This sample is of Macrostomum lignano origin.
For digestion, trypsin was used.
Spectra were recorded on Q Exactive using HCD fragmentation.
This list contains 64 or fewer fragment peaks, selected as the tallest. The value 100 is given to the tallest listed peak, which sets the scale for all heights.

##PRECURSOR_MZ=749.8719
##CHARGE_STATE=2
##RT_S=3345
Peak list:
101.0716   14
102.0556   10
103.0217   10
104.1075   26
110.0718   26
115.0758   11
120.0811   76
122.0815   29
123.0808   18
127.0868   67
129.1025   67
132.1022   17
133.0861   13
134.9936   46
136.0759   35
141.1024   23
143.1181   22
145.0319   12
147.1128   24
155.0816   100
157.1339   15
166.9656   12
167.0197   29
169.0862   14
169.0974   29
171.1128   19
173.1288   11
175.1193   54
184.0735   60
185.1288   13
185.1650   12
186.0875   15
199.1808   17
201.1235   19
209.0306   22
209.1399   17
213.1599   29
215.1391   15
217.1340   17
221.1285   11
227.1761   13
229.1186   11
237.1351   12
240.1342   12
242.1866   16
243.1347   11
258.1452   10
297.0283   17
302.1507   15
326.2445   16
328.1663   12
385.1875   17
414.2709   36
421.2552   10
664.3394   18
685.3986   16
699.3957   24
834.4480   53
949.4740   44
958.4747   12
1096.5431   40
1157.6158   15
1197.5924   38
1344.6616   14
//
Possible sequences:
* GPFTFDGINEFVR 99%
Mods: none | Theoretical neutral mass: 1497.7252 Da | Backbone bonds with an ion: 8 of 12 | Order not fixed by the main ion series: G1-P2, G7-I8, N9-E10, F11-V12
Annotation:
- 155.08: b2
- 120.08: immonium F
- 127.09: a2
- 175.12: y1
- 834.45: y7
- 949.47: y8
- 1096.54: y9
- 1197.59: y10
- 664.34: y5
- 385.19: b4-H2O
- 302.15: b3
- 1344.66: y11
- 421.26: y3
- 102.06: immonium E